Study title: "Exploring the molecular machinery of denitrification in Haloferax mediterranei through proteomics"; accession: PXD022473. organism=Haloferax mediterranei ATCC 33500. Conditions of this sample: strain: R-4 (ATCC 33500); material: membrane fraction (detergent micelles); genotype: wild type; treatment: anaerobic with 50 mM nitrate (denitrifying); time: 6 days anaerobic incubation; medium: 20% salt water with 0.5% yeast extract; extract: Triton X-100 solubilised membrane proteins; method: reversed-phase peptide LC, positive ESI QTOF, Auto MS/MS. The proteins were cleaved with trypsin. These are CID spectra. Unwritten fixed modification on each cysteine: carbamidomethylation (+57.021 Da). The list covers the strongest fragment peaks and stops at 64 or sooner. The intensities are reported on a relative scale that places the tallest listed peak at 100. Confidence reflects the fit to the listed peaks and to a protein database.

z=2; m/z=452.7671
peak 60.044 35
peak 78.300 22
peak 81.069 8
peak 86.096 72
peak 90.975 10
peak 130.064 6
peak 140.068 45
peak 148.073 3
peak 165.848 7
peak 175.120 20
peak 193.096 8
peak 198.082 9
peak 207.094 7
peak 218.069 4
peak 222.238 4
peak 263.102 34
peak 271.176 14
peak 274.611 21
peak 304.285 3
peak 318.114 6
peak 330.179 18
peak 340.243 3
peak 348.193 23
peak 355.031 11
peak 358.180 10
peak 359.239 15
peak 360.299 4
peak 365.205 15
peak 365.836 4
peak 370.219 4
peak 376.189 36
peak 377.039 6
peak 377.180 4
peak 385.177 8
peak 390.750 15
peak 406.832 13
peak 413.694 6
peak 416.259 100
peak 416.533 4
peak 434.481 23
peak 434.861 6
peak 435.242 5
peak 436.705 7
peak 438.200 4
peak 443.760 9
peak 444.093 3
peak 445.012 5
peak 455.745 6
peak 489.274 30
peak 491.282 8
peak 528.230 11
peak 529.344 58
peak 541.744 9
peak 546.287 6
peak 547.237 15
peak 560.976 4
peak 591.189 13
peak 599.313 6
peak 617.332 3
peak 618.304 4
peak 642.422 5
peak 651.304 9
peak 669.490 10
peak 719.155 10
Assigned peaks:
m/z 175.120: y1+ +R
m/z 359.239: y3+ +AL
m/z 416.259: y4+ +G
m/z 529.344: y5+ +I
m/z 642.422: y6+ +L
m/z 263.102: b2+ +[Formyl]-FS
m/z 376.189: b3+ +L
m/z 489.274: b4+ +I
m/z 546.287: b5+ +G
m/z 617.332: b6+ +A
m/z 271.176: y2-NH3+
m/z 358.180: b3-H2O+
m/z 599.313: b6-H2O+
m/z 348.193: a3+
m/z 443.760: prec-H2O++
m/z 60.044: immonium S
m/z 86.096: immonium L/I
First choice: [Formyl]-FSLIGALR (70%) / FS[Formyl]LIGALR (20%)
The peaks do not settle the modification site.
From protein: NADH dehydrogenase (nuoH, I3R387) | Location: 155-162 | Organism: Haloferax mediterranei | Observed mass: 903.520 Da